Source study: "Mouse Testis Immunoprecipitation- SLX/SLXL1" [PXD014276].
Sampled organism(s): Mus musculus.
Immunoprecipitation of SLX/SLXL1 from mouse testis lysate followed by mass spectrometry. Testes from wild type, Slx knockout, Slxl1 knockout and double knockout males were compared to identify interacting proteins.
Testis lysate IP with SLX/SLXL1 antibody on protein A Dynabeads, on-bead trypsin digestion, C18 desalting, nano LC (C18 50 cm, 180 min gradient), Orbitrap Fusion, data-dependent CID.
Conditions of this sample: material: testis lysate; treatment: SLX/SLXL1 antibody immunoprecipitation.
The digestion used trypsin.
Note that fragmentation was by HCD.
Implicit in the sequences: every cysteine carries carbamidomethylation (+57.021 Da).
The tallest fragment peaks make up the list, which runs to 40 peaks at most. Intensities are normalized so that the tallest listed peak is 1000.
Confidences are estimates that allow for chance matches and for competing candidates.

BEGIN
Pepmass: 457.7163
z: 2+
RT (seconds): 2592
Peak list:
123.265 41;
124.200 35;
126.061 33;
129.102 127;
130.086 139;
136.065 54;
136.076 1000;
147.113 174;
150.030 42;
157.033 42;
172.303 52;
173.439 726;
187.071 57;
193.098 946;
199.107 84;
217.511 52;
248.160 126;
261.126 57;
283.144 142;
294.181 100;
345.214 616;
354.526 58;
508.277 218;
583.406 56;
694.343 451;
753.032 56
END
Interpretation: GYGEYPTK (near certain)
PTMs: none
Elemental formula: C42H59N9O14
Intensity explained: 73%
Cleavages seen: 5 of 7
From protein: TBC1 domain family member 31 (Tbc1d31, Q6NXY1)
Protein positions: 421-428
Observed mass: 913.418 Da
Assignments:
- 129.102: y1-H2O
- 130.086: y1-NH3
- 136.076: immonium Y
- 147.113: y1
- 187.071: internal GE
- 193.098: a2
- 199.107: internal PT
- 248.160: y2
- 261.126: internal YP
- 345.214: y3
- 508.277: y4
- 694.343: y6